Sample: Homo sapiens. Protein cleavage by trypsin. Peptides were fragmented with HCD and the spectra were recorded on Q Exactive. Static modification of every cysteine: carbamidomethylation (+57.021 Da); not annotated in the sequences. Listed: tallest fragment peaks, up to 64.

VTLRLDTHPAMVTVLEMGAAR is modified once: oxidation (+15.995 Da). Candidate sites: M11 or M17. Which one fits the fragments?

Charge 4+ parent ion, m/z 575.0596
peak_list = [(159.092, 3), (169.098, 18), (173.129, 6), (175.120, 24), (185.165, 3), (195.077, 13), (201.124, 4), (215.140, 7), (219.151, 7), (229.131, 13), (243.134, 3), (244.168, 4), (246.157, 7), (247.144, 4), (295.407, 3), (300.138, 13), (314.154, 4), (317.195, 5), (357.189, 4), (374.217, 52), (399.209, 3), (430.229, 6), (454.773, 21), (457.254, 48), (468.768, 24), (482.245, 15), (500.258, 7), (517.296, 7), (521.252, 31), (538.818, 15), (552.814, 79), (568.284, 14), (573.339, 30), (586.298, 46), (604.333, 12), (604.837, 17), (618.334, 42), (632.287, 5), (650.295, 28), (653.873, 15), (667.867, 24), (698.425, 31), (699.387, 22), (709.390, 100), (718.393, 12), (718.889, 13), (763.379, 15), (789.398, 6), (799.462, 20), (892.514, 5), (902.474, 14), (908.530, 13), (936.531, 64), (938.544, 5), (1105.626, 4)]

The modification is located at M17, i.e. VTLRLDTHPAMVTVLEM[+15.9949]GAAR. y5 at 521.252, b11^2 at 618.334 and y6 at 650.295 will fit M17 but will not fit M11.

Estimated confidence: 99%
Peak annotations: int(PA) = 169.098, a2 = 173.129, y1 = 175.120, b2 = 201.124, int(TL) = 215.140, y2-17 = 229.131, int(LE) = 243.134, y2 = 246.157, int(PAM) = 300.138, y3 = 317.195, y4-17 = 357.189, y4 = 374.217, int(PAMV) = 399.209, y5-64 = 457.254, b8^2 = 468.768, y14^3 = 500.258, b9^2 = 517.296, y5 = 521.252, b10^2 = 552.814, y6-64 = 586.298, b11^2 = 618.334, y6-18 = 632.287, y6 = 650.295, b12^2 = 667.867, b6 = 698.425, b13-18^2 = 709.390, b13^2 = 718.393, b13^2 iso1 = 718.889, y7 = 763.379, a8 = 908.530, b8 = 936.531